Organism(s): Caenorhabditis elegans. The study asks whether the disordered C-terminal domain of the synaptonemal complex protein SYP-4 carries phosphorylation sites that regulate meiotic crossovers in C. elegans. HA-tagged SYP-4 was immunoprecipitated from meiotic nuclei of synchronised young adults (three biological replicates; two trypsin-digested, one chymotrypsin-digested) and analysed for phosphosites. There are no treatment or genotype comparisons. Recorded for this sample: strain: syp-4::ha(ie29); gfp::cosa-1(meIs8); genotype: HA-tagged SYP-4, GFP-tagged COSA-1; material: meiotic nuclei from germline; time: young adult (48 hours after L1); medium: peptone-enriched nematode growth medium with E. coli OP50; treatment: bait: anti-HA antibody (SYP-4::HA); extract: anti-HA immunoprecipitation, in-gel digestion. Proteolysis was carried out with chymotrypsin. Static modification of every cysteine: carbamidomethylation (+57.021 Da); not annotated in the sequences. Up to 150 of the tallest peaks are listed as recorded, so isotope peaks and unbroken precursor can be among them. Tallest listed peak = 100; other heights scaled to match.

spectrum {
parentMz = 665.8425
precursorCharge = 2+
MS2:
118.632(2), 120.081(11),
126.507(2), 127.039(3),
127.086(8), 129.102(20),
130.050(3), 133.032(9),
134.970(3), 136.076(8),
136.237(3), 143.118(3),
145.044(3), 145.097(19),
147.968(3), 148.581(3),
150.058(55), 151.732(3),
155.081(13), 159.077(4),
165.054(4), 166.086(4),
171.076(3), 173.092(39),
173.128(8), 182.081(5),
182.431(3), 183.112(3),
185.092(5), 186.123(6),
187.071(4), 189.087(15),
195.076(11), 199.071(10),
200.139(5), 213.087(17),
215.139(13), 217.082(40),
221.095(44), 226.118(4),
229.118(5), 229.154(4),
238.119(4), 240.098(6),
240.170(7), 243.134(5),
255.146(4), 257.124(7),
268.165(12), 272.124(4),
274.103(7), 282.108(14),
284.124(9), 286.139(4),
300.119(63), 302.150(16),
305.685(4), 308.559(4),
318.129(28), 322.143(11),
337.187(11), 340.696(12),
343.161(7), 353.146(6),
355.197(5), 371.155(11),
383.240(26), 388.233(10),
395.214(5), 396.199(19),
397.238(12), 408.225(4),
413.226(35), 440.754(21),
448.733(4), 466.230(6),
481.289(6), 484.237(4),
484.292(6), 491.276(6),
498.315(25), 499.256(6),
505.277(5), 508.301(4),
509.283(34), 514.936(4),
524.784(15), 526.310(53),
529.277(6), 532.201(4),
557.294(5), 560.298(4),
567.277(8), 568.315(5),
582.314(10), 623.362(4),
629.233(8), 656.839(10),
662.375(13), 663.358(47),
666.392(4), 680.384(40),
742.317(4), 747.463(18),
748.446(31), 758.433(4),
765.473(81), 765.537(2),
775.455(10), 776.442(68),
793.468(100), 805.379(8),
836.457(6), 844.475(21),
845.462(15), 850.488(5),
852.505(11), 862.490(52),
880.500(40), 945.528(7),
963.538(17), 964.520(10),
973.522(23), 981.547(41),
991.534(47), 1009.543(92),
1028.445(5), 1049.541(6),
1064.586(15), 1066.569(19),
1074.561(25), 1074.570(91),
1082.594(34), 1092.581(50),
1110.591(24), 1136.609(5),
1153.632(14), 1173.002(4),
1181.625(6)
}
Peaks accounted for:
150.058 y1 +M
221.095 y2 +A
322.143 y3 +T
805.379 y8
1074.561 y10 +RL
257.124 b2 +QQ
413.226 b3 +R
526.310 b4 +L
623.362 b5 +P
680.384 b6 +G
340.696 b6^2
793.468 b7 +I
397.238 b7^2
880.500 b8 +S
440.754 b8^2
1009.543 b9 +E
505.277 b9^2
1110.591 b10 +T
1181.625 b11 +A
240.098 b2-17
395.214 b3-18
396.199 b3-17
508.301 b4-18
509.283 b4-17
662.375 b6-18
663.358 b6-17
775.455 b7-18
776.442 b7-17
388.233 b7-18^2
862.490 b8-18
991.534 b9-18
1092.581 b10-18
582.314 b11-18^2
498.315 a4
765.473 a7
852.505 a8
981.547 a9
1082.594 a10
1153.632 a11
656.839 prec-18^2
127.086 internal PG-28
145.097 internal TA-28
155.081 internal PG
173.092 internal TA
189.087 internal SE-28
199.071 internal SE-18
217.082 internal SE
268.165 internal LPG
300.119 internal SET-18
318.129 internal SET
355.197 internal PGIS
484.237 internal PGISE
Top hit: QQRLPGISETAM (99%)
Theoretical neutral mass: 1329.6711 Da | Error: -0.5 ppm | Intensity explained: 66% | Bond coverage: 10 of 11 | From protein: Succinate dehydrogenase [ubiquinone] flavoprotein subunit, mitochondrial (sdha-1, Q09508) | Residues: 358-369 | Taxon: Caenorhabditis elegans | Peptide ends: one end was not made by the enzyme | Order not shown by the fragments: none